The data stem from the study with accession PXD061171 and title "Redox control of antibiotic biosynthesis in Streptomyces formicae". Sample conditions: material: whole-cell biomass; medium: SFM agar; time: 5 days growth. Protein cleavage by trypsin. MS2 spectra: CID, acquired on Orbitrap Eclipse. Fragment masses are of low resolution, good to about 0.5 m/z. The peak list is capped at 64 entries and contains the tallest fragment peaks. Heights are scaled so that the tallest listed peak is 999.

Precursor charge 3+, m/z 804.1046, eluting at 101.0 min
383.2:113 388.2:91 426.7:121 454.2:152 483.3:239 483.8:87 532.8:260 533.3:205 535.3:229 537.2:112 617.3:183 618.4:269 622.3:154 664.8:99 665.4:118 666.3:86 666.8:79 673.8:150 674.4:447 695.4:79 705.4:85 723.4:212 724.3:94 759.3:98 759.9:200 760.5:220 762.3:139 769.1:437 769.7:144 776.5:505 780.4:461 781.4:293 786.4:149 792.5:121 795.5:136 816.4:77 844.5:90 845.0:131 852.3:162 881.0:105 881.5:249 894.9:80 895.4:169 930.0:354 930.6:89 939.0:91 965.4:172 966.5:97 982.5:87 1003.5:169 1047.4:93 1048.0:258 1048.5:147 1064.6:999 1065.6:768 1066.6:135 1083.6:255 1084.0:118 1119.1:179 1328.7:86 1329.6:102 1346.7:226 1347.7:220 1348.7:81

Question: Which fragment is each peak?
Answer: y4 at 388.2, y5 at 535.3, y6 at 622.3, b10++ at 666.8, y14++ at 673.8, y7-H2O at 705.4, y7 at 723.4, y7 isotope at 724.3, b12++ at 759.9, y8-H2O at 762.3, y8 at 780.4, b13++ at 816.4, b14++ at 845.0, b15++ at 895.4, y19++ at 930.0, b6 at 965.4, b6 isotope at 966.5, b7 at 1064.6, b7 isotope at 1065.6, b19++ at 1083.6, b20++ at 1119.1, y14-H2O at 1328.7, y14-NH3 at 1329.6, y14 at 1346.7, y14 isotope at 1347.7

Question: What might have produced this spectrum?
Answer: {"[TMTpro]-TM[Oxidation]LDALVPAVDALGTSFAAAR": "99%"}

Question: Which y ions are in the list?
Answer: y4, y5, y6, y7, y8, y14 and y19.

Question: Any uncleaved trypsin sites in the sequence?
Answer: None.